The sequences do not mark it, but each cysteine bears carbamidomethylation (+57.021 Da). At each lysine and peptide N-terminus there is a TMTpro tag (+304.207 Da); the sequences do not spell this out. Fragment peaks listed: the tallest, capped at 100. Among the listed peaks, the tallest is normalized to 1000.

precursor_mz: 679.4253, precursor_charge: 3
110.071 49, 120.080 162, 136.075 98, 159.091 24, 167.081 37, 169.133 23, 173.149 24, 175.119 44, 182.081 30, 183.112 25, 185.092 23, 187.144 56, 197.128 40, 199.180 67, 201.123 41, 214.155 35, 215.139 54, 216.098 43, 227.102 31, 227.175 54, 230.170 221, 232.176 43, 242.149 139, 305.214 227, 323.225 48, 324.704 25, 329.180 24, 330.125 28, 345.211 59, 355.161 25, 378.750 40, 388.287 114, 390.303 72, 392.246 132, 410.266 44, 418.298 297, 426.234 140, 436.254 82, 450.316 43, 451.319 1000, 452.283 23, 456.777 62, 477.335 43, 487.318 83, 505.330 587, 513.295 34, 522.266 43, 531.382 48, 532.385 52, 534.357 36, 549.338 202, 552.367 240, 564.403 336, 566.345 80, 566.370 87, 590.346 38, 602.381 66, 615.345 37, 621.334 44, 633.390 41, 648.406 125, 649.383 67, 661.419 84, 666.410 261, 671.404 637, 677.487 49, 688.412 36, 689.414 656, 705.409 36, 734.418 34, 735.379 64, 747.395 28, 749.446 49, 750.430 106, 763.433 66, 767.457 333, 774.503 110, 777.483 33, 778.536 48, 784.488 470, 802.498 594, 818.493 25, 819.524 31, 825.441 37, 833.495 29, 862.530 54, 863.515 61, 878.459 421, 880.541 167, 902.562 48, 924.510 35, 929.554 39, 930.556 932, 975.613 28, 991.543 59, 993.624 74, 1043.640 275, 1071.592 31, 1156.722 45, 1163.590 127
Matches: {"SLPSLQILLTNTK": "almost certain, 99%"}
Modifications: only the fixed ones
Molecular formula: C80[13C]14H164N18[15N]4O26
Calculated monoisotopic mass: 2035.2538 Da
Error: +0.1 ppm
Explained intensity: 67%
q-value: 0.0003
Taxon: Mus musculus
Precursor neutral mass: 2035.254 Da
Residues whose order the peaks leave open: none
Explained peaks:
  167.081 internal-PS-H2O
  183.112 internal-SL-H2O
  185.092 internal-PS
  187.144 internal-LT-CO
  197.128 internal-LT-H2O
  199.180 internal-IL-CO
  201.123 internal-SL
  214.155 internal-LQ-CO
  215.139 internal-LT
  216.098 internal-TN
  227.175 internal-IL
  242.149 internal-LQ
  305.214 tag ion
  324.704 y3-H2O++
  329.180 internal-SLQ
  392.246 b1
  426.234 internal-PSLQ
  451.319 y1
  477.335 a2
  487.318 b2-H2O
  505.330 b2
  534.357 y2-H2O
  552.367 y2
  602.381 b3
  649.383 y3-NH3
  661.419 a4
  666.410 y3
  671.404 b4-H2O
  689.414 b4
  749.446 y4-H2O
  750.430 y4-NH3
  767.457 y4
  774.503 a5
  784.488 b5-H2O
  802.498 b5
  862.530 y5-H2O
  863.515 y5-NH3
  880.541 y5
  902.562 a6
  930.556 b6
  975.613 y6-H2O
  993.624 y6
  1043.640 b7
  1156.722 b8

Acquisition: Species of origin: Mus musculus. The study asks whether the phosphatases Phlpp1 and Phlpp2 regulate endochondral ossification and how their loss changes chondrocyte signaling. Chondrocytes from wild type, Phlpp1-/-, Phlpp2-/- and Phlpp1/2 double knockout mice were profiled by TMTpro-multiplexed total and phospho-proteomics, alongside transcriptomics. Conditions of this sample: material: chondrocytes; extract: total protein (unenriched); fraction: 02. Proteins were subjected to digestion with trypsin. What were the spectra measured on? Orbitrap Fusion Lumos.